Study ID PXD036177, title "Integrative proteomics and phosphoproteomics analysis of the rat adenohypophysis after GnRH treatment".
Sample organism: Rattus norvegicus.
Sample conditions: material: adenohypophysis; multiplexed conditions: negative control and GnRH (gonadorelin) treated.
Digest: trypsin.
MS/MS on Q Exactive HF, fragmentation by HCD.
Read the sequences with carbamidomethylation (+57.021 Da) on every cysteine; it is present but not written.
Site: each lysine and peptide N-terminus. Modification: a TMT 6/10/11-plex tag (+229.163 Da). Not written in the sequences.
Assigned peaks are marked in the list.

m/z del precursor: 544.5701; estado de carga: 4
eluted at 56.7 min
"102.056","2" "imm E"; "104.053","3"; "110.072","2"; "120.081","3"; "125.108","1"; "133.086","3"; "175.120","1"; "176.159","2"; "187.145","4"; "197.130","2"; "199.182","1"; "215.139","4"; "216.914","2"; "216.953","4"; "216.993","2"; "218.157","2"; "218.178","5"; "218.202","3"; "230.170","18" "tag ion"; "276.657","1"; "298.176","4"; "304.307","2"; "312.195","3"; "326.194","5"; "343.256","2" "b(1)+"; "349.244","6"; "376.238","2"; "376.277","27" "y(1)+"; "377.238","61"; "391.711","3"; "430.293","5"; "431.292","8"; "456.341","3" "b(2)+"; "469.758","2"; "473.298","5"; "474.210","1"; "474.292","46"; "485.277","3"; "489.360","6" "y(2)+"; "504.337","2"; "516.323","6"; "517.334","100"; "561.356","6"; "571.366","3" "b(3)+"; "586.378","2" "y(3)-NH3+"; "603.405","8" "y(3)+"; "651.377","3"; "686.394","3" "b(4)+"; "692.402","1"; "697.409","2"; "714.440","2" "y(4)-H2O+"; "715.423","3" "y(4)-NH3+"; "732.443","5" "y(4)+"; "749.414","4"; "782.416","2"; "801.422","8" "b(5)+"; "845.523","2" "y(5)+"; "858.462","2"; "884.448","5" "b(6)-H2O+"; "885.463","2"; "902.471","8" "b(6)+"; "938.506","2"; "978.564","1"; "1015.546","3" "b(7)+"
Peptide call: ILDDDTIITTLENLK (very strong)
Mods: only the fixed ones
Chemical formula: C91[13C]8H169N19[15N]2O32
Precursor error: +2.8 ppm
Share of listed intensity explained: 25%
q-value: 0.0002
Precursor neutral mass: 2174.251 Da